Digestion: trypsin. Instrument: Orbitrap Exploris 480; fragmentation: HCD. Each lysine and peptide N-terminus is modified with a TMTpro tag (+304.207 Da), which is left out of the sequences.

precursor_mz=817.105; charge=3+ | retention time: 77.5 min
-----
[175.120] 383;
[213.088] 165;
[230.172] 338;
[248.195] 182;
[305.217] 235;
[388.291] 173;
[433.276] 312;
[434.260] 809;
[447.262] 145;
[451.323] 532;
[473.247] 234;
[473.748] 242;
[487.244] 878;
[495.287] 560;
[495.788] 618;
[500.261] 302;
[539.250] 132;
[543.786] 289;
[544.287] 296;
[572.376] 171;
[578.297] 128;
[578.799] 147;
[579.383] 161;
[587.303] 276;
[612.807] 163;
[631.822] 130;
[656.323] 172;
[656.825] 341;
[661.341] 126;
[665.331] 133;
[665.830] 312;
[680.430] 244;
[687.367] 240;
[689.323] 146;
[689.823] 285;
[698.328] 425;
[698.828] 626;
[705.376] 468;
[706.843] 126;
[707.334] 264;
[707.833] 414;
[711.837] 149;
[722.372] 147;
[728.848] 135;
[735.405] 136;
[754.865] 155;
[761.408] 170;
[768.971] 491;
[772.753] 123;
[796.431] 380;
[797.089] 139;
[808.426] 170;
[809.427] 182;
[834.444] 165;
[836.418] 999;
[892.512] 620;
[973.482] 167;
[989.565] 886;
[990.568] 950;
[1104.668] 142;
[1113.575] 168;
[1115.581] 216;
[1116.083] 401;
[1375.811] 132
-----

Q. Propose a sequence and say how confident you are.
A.
1. EPSSMHISSSLPPDTQK	99%

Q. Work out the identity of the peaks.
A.
836.418  b5
990.568  y6+i
989.565  y6
487.244  b6^2
434.260  b1
892.512  y5
495.788  y6^2+i
495.287  y6^2
451.323  y1
705.376  b4
544.287  b7^2+i
543.786  b7^2
587.303  b8^2
680.430  y3
687.367  b4-H2O
305.217  cleaved tag
808.426  a5
973.482  b6
579.383  y2
578.799  b8-H2O^2+i
665.331  b10-H2O^2
539.250  internal-PPDTQ
578.297  b8-H2O^2

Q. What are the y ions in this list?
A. y1, y2, y3, y5 and y6.